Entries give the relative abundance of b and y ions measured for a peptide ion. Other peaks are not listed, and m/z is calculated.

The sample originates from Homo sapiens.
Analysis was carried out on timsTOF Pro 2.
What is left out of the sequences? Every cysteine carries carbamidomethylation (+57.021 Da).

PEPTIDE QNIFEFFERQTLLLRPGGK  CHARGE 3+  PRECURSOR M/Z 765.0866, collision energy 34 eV
243.109 60 b(2)
314.200 31 y(6)^2+
356.193 52 b(3)
370.742 74 y(7)^2+
503.261 44 b(4)
514.310 57 y(5)
541.838 25 y(10)^2+
606.296 36 b(9)^2+
619.888 45 y(11)^2+
627.394 38 y(6)
632.304 33 b(5)
684.410 49 y(12)^2+
720.849 46 b(11)^2+
740.478 35 y(7)
757.944 100 y(13)^2+
779.372 20 b(6)
831.478 67 y(14)^2+
853.562 35 y(8)
895.999 73 y(15)^2+
954.609 20 y(9)
968.526 54 b(15)^2+
969.533 79 y(16)^2+
1026.075 51 y(17)^2+
1083.097 11 y(18)^2+

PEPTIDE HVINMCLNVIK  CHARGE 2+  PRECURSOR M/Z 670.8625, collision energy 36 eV
237.135 42 b(2)
350.219 67 b(3)
464.262 60 b(4)
473.308 100 y(4)
595.302 37 b(5)
746.423 65 y(6)
755.333 48 b(6)
868.417 36 b(7)
877.463 67 y(7)
982.460 44 b(8)
991.506 84 y(8)
1081.528 60 b(9)
1104.590 56 y(9)
1194.612 33 b(10)
1203.659 53 y(10)

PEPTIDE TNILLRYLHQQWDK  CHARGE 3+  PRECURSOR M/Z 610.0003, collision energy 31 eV
216.098 24 b(2)
262.140 23 y(2)
329.182 22 b(3)
421.201 22 y(6)^2+
437.761 16 b(7)^2+
442.266 23 b(4)
448.219 15 y(3)
477.743 22 y(7)^2+
494.303 28 b(8)^2+
559.275 16 y(8)^2+
562.832 16 b(9)^2+
576.278 36 y(4)
637.325 32 y(9)^2+
690.891 31 b(11)^2+
693.867 65 y(10)^2+
704.336 30 y(5)
711.451 8 b(6)
750.410 99 y(11)^2+
783.931 14 b(12)^2+
806.952 100 y(12)^2+
841.395 31 y(6)
841.444 29 b(13)^2+
863.973 18 y(13)^2+
874.515 14 b(7)
954.479 3 y(7)
987.599 21 b(8)
1117.542 15 y(8)
1124.657 21 b(9)
1252.716 10 b(10)
1273.644 17 y(9)

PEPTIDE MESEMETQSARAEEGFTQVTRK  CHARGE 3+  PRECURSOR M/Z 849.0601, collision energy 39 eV
366.722 90 y(6)^2+
404.262 81 y(3)
503.330 29 y(4)
533.288 100 y(9)^2+
597.809 92 y(10)^2+
631.389 71 y(5)
633.328 97 y(11)^2+
732.436 34 y(6)
936.526 59 y(8)
1065.569 73 y(9)
1194.611 39 y(10)

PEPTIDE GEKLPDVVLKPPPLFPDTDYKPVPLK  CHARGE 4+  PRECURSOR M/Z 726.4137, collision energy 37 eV
315.166 46 b(3)
357.250 84 y(3)
422.768 48 y(7)^2+
428.250 100 b(4)
525.303 33 b(5)
530.805 59 y(9)^2+
553.371 19 y(5)
588.853 41 b(11)^2+
636.845 57 y(11)^2+
637.379 67 b(12)^2+
640.330 39 b(6)
681.466 31 y(6)
710.380 96 y(12)^2+
739.398 46 b(7)
742.448 76 b(14)^2+
815.448 91 y(14)^2+
815.982 50 b(15)^2+
838.467 66 b(8)
844.529 24 y(7)
863.974 50 y(15)^2+
864.508 52 b(16)^2+
912.501 100 y(16)^2+
951.551 22 b(9)
959.556 46 y(8)
976.548 47 y(17)^2+
1030.059 57 b(19)^2+
1033.090 27 y(18)^2+
1060.604 54 y(9)
1079.646 23 b(10)
1272.683 23 y(11)
1273.699 68 b(23)^2+
1273.751 20 b(12)
1419.752 32 y(12)

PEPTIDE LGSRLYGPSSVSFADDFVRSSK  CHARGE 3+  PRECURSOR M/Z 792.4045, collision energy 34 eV
477.278 66 y(4)
509.769 44 b(10)^2+
527.330 73 b(5)
559.304 20 b(11)^2+
576.346 70 y(5)
586.291 100 y(10)^2+
602.820 82 b(12)^2+
679.341 69 y(12)^2+
690.393 51 b(6)
711.872 30 b(14)^2+
723.415 30 y(6)
747.415 39 b(7)
769.386 87 b(15)^2+
838.442 27 y(7)
900.434 74 b(17)^2+
931.500 30 b(9)
953.469 60 y(8)
1018.532 34 b(10)
1024.506 54 y(9)
1117.600 15 b(11)
1171.574 75 y(10)
1204.632 32 b(12)
1258.606 72 y(11)

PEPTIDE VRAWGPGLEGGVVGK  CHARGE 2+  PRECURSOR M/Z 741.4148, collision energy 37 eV
204.134 65 y(2)
303.203 99 y(3)
402.271 31 y(4)
459.293 66 y(5)
513.293 46 b(4)
516.314 85 y(6)
570.315 87 b(5)
645.357 42 y(7)
724.389 44 b(7)
758.441 38 y(8)
815.462 5 y(9)
837.473 59 b(8)
912.515 15 y(10)
966.516 37 b(9)
969.536 40 y(11)
1023.537 23 b(10)
1080.558 78 b(11)
1155.616 30 y(12)
1179.627 100 b(12)
1226.653 42 y(13)
1278.695 47 b(13)
1335.717 37 b(14)

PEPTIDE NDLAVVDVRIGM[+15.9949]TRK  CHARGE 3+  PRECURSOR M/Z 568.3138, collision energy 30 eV
230.077 18 b(2)
343.161 20 b(3)
404.262 10 y(3)
414.198 10 b(4)
439.255 10 y(7)^2+
488.790 17 y(8)^2+
513.267 9 b(5)
546.303 12 y(9)^2+
548.311 11 b(10)^2+
595.837 47 y(10)^2+
608.318 3 y(5)
612.335 8 b(6)
645.372 61 y(11)^2+
650.340 5 b(12)^2+
680.890 100 y(12)^2+
721.403 12 y(6)
727.362 22 b(7)
737.432 34 y(13)^2+
778.914 12 b(14)^2+
794.946 11 y(14)^2+

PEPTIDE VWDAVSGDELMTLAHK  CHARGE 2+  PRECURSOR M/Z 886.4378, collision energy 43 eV
284.172 15 y(2)
286.155 25 b(2)
355.209 21 y(3)
401.182 32 b(3)
468.293 18 y(4)
472.219 65 b(4)
569.341 19 y(5)
571.287 31 b(5)
658.320 11 b(6)
700.381 22 y(6)
715.341 9 b(7)
813.465 27 y(7)
830.368 21 b(8)
942.508 12 y(8)
959.411 8 b(9)
1057.535 13 y(9)
1072.495 13 b(10)
1114.556 51 y(10)
1201.588 100 y(11)
1203.535 10 b(11)
1300.657 40 y(12)
1304.583 8 b(12)
1371.694 13 y(13)
1417.667 13 b(13)
1486.721 10 y(14)
1488.704 8 b(14)
1672.800 8 y(15)

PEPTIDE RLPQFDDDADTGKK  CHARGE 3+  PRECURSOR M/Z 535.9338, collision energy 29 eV
248.156 77 b(4)^2+
270.192 61 b(2)
275.208 44 y(2)
310.174 82 y(6)^2+
332.229 73 y(3)
367.245 90 b(3)
425.201 84 y(8)^2+
433.277 62 y(4)
494.230 25 b(8)^2+
495.304 100 b(4)
548.304 38 y(5)
556.249 65 y(10)^2+
619.341 45 y(6)
637.786 46 b(11)^2+
642.372 81 b(5)
668.804 50 y(12)^2+
725.346 60 y(13)^2+
734.368 55 y(7)
757.399 50 b(6)
849.395 58 y(8)
872.426 58 b(7)
964.422 39 y(9)
987.453 38 b(8)
1111.490 45 y(10)
1331.586 39 b(12)

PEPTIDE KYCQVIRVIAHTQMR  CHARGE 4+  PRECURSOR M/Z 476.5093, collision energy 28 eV
268.136 100 y(4)^2+
306.159 44 y(2)
336.666 45 y(5)^2+
340.165 35 b(5)^2+
428.727 60 y(7)^2+
434.218 37 y(3)
474.758 87 b(7)^2+
535.266 41 y(4)
612.853 56 y(10)^2+
616.353 54 b(10)^2+
662.388 19 y(11)^2+
672.325 17 y(5)
679.323 29 b(5)
726.417 56 y(12)^2+
743.362 88 y(6)
806.432 10 y(13)^2+
856.446 33 y(7)
955.514 33 y(8)
1047.577 19 b(8)

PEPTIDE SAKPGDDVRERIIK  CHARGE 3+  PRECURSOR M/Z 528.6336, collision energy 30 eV
287.171 2 b(3)
384.224 4 b(4)
407.767 7 y(6)^2+
457.301 18 y(7)^2+
463.738 8 b(9)^2+
514.814 10 y(8)^2+
528.259 2 b(10)^2+
529.382 5 y(4)
556.273 5 b(6)
572.328 4 y(9)^2+
600.838 5 y(10)^2+
606.310 5 b(11)^2+
649.365 100 y(11)^2+
658.425 2 y(5)
671.299 13 b(7)
713.412 17 y(12)^2+
719.394 4 b(13)^2+
748.931 2 y(13)^2+
913.594 5 y(7)
926.469 2 b(9)
1028.621 2 y(8)
1143.648 3 y(9)